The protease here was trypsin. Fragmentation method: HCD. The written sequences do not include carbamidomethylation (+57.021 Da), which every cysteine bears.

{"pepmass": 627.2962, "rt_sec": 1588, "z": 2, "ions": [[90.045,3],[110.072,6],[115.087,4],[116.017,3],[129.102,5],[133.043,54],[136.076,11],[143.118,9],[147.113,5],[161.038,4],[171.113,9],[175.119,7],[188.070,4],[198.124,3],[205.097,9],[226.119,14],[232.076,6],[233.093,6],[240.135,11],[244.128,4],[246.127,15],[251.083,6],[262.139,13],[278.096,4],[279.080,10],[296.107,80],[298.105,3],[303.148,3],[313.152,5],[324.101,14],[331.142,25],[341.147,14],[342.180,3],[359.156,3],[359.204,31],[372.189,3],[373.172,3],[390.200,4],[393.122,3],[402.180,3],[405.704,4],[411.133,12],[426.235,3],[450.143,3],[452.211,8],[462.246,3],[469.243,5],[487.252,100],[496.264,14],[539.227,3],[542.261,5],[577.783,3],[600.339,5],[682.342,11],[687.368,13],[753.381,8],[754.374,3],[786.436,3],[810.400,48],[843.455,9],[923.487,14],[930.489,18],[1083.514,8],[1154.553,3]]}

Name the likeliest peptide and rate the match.
CYSGVSIPQDK
Match confidence: near certain

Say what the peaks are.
{"487.25": "y4", "296.11": "a2", "133.04": "a1", "930.49": "y9", "324.10": "b2", "341.15": "internal PQD", "226.12": "internal PQ", "687.37": "y6", "262.14": "y2", "411.13": "b3", "136.08": "imm. Y", "843.46": "y8", "469.24": "y4-H2O", "600.34": "y5", "129.10": "y1-H2O", "147.11": "y1", "390.20": "y3", "244.13": "y2-H2O", "373.17": "y3-NH3", "450.14": "b4-H2O", "393.12": "b3-H2O", "786.44": "y7", "198.12": "internal PQ-CO", "426.24": "internal SIPQ", "372.19": "y3-H2O"}
Further peaks fit a co-eluting peptide: VACIGAWHPSR (2+, m/z 627.32): b2 171.11, y1 175.12, b3 331.14, y3 359.20, y4 496.26, y5 682.34, y6 753.38, y7 810.40, y8 923.49, y9 1083.51, y10 1154.55